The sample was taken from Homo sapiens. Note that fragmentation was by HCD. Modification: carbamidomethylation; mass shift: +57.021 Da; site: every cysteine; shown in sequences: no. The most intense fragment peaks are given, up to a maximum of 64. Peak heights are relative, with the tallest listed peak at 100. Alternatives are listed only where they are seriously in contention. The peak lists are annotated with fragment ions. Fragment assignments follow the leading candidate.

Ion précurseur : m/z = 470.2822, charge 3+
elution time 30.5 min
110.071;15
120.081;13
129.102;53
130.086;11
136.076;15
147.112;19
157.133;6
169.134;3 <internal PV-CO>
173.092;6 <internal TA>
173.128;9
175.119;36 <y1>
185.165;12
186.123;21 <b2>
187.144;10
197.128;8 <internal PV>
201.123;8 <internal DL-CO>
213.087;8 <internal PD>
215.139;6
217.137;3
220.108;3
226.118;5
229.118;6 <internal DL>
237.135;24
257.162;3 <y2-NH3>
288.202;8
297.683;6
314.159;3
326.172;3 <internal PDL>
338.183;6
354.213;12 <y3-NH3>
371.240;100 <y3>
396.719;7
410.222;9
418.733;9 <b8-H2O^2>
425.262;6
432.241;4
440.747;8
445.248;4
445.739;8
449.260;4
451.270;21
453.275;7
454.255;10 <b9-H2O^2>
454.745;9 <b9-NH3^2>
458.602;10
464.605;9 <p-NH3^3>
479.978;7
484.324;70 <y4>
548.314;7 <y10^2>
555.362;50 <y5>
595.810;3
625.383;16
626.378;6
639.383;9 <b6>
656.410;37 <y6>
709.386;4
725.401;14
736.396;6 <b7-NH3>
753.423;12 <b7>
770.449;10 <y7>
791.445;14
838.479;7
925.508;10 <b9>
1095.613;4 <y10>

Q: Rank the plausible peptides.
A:
1. KGKPDLNTALPVR: 99%

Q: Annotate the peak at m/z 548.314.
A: Ion y10^2 is the peak at m/z 548.314: the last 10 residues (PDLNTALPVR), charge 2+.

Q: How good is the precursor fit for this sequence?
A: The mass error is +3.5 ppm, as the calculated m/z is 470.2805.